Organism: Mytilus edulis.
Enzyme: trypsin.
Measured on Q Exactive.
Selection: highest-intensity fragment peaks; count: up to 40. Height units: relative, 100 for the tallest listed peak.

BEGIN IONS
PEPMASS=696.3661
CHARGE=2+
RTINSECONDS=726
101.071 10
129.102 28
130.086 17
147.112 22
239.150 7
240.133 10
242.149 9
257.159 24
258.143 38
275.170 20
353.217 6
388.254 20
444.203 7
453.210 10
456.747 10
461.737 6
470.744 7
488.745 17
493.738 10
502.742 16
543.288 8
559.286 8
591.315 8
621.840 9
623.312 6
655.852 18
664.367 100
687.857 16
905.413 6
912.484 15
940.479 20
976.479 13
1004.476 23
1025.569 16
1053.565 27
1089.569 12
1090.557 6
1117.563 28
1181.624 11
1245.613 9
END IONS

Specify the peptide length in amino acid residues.
A total of 11 residues.

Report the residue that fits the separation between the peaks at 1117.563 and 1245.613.
Gap: 128.050 | Match: glutamine (Q) | Residue mass: 128.059

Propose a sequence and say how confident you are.
KREEM[Oxidation]QSVLQK 0.99

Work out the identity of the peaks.
101.071	Imm-Q
129.102	y1-H2O
130.086	y1-NH3
147.112	y1
242.149	int(LQ)
257.159	y2-H2O
258.143	y2-NH3
275.170	y2
388.254	y3
444.203	b7-H2O 2+
453.210	b7 2+
493.738	b8-H2O 2+
502.742	b8 2+
543.288	b4
559.286	b9 2+
623.312	b10 2+
664.367	p-CH4SO 2+
687.857	p-NH3 2+
905.413	b7
940.479	b8-CH4SO
976.479	a8
1004.476	b8
1053.565	b9-CH4SO
1089.569	a9
1117.563	b9
1181.624	b10-CH4SO
1245.613	b10

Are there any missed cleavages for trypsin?
Count: 2. Location: after K1 and R2.

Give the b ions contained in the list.
b4, b7, b8, b9 and b10.

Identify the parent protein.
Large ribosomal subunit protein eL36 (MEDL_18049, A0A8S3R313), residues 133 to 143.

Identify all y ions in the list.
y1, y2 and y3.